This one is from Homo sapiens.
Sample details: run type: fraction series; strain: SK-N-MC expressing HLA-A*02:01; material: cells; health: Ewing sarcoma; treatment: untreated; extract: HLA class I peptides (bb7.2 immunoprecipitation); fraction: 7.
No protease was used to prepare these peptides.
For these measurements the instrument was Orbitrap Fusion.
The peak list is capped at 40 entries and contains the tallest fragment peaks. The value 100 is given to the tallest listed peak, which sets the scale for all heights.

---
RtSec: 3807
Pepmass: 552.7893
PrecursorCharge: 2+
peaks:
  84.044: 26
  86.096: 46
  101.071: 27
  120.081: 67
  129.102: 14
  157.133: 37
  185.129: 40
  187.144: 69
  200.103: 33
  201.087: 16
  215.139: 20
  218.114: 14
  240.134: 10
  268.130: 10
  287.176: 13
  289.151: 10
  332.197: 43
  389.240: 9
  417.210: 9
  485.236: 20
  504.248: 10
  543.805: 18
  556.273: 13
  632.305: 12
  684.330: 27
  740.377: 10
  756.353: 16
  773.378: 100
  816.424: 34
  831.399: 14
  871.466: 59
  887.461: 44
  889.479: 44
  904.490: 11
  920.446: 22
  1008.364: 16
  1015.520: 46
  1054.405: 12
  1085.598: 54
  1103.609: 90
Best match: ALFPSTAQAQA
Certainty: 0.99
Elemental formula: C49H77N13O16 | Precursor error: +2.6 ppm | Share of listed intensity explained: 56% | Measured neutral mass: 1103.564 Da | Order taken from the database: A1-L2, P4-A7
Peak assignments:
y(2) +QA	218.11
y(3) +A	289.15
y(4) +Q	417.21
y(8)	773.38
y(9) +F	920.45
b(2) +AL	185.13
b(3) +F	332.20
b(8)	816.42
b(9) +A	887.46
b(10) +Q	1015.52
y(2)-H2O	200.10
y(2)-NH3	201.09
y(8)-NH3	756.35
a(2)	157.13
internal-PSTAQ	485.24
internal-PSTAQA	556.27
imm(Q-NH3)	84.04
imm(L/I)	86.10
imm(Q)	101.07
imm(F)	120.08